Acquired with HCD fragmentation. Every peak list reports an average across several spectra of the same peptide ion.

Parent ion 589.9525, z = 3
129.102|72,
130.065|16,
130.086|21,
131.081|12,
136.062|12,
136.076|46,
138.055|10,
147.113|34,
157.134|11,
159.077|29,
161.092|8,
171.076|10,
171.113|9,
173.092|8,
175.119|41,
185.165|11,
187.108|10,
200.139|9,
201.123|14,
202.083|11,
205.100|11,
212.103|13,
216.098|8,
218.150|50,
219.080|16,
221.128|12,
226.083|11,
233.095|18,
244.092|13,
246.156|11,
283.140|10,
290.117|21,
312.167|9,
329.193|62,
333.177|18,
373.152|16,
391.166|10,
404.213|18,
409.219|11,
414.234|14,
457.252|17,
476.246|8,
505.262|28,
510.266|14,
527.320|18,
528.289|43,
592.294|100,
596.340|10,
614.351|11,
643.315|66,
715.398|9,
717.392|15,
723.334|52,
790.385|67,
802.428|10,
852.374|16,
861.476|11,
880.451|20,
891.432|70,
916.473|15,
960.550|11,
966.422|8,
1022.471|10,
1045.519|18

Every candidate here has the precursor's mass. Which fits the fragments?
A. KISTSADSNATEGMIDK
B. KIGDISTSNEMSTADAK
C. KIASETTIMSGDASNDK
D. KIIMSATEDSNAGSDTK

Option B. b and y ions matched in the spectrum: 2 for A, 16 for B, 1 for C and 1 for D.

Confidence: confident, 99%
Assigned peaks:
y1	147.113
y2	218.150
y3	333.177
y4	404.213
y5	505.262
y6	592.294
y7	723.334
y8	852.374
y9	966.422
b4	414.234
b5	527.320
b6	614.351
b7	715.398
b8	802.428
b9	916.473
b10	1045.519
y1-H2O	129.102
y1-NH3	130.086
y2-H2O	200.139
y2-NH3	201.123
b6-H2O	596.340
int(MSTA)	391.166